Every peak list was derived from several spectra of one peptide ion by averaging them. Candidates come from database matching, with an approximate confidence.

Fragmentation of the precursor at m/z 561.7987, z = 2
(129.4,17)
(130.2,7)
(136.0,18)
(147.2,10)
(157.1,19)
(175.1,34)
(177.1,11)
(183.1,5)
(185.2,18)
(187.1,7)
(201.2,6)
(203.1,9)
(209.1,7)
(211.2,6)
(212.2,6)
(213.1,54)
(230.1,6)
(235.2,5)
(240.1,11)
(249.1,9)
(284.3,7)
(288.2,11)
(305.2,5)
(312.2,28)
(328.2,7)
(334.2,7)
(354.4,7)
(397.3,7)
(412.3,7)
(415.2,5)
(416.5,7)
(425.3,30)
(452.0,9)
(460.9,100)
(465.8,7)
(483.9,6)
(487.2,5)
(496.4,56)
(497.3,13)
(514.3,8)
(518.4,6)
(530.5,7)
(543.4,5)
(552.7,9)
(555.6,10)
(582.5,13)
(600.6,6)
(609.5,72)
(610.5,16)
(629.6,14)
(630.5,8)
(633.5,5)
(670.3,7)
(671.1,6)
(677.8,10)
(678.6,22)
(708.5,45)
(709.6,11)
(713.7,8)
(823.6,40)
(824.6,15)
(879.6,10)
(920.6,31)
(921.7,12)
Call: SDPDVLAHLR (99%)
Calculated mass: 1121.5829 Da
Share of listed intensity explained: 60%
Bond coverage: 8 of 9
Ion assignments:
157.1,y1-H2O
175.1,a2 or y1
185.2,b2-H2O
203.1,b2
288.2,y2
305.2,y5++
397.3,b4-H2O
412.3,y7++
415.2,b4
425.3,y3
452.0,y8-H2O++
460.9,y8++
496.4,y4
497.3,y4 isotope
514.3,b5
518.4,y9++
552.7,precursor-H2O++
609.5,y5
610.5,y5 isotope
708.5,y6
709.6,y6 isotope
823.6,y7
824.6,y7 isotope
920.6,y8
921.7,y8 isotope

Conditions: Source species: Zea mays. Peptides were fragmented with HCD. Fragments were measured at unit resolution, so match them within 0.5 m/z.